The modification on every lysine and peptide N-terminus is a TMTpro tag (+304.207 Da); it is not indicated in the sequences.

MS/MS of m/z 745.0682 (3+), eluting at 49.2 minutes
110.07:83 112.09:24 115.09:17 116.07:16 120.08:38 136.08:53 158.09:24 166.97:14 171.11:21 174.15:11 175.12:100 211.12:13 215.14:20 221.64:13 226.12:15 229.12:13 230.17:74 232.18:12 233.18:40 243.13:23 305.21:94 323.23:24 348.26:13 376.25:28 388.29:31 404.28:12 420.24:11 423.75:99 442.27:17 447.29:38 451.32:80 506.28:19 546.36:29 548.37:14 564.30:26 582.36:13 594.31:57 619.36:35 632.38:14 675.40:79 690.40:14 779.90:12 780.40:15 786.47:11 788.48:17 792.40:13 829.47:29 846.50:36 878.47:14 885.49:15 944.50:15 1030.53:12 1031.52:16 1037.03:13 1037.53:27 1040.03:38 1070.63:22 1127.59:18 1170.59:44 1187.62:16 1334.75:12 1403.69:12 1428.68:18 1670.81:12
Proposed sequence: AAVELEEPEDARIMLSR - firm, 99%
Monoisotopic mass: 2232.1745 Da | Intensity explained: 47% | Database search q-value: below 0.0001 | Species: Homo sapiens | Observed mass: 2232.183 Da | Order not shown by the fragments: P8-D10, A11-R12, M14-S16
Annotated peaks:
175.12: y1
423.75: y7(2+)
305.21: intact tag
675.40: b4
594.31: y10(2+)
1170.59: y10-NH3
447.29: b2
846.50: y7
619.36: y5
829.47: y7-NH3
546.36: b3
376.25: b1
158.09: y1-NH3
112.09: immonium R-NH3
506.28: y4
1428.68: y12-NH3
788.48: b5
1187.62: y10
780.40: y13(2+) M+1
944.50: y8-NH3
348.26: a1
779.90: y13(2+)
1670.81: y14-NH3

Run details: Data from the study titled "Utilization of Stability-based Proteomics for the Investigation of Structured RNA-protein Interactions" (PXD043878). The sample was sourced from Homo sapiens. Recorded for this sample: strain: LNCaP; material: nuclear lysate. Enzyme: trypsin. Mass spectrometer: Orbitrap Exploris 480. Fragmentation method: HCD.